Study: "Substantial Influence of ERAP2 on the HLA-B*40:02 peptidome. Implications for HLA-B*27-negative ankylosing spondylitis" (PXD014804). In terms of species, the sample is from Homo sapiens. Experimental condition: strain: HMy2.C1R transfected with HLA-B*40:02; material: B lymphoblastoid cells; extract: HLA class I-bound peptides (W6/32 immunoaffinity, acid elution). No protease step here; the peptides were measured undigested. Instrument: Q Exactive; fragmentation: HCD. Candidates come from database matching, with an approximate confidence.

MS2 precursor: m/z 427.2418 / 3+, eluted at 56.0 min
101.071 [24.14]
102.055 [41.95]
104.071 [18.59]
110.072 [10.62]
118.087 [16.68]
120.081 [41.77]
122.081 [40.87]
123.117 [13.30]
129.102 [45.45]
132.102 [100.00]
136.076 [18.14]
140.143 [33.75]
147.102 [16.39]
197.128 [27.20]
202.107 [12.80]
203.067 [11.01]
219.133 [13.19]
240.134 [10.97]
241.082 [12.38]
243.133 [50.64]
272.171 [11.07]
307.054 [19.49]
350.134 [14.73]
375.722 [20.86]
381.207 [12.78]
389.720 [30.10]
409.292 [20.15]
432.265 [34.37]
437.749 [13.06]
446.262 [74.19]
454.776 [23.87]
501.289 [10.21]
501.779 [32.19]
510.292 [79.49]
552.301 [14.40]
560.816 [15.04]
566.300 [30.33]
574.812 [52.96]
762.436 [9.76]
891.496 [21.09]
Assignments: 101.07 = immonium Q, 102.06 = immonium E, 110.07 = immonium H, 132.10 = y_1, 240.13 = b_2-H2O, 243.13 = y_2-H2O, 381.21 = b_6-NH3^2, 389.72 = b_6^2, 437.75 = b_7-NH3^2, 446.26 = b_7^2, 501.29 = b_8-H2O^2, 501.78 = b_8-NH3^2, 510.29 = b_8^2, 566.30 = b_9-NH3^2, 574.81 = b_9^2
Possible identities: {"KEHRNLLQEL": 0.90}
Mods: none
Elemental formula: C55H94N18O17
Cleavages seen: 4 of 9
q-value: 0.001
Protein match: Structural maintenance of chromosomes protein 4 (SMC4, Q9NTJ3)
Species: Homo sapiens
Precursor neutral mass: 1278.704 Da
Stretches of unproven order: K1-L6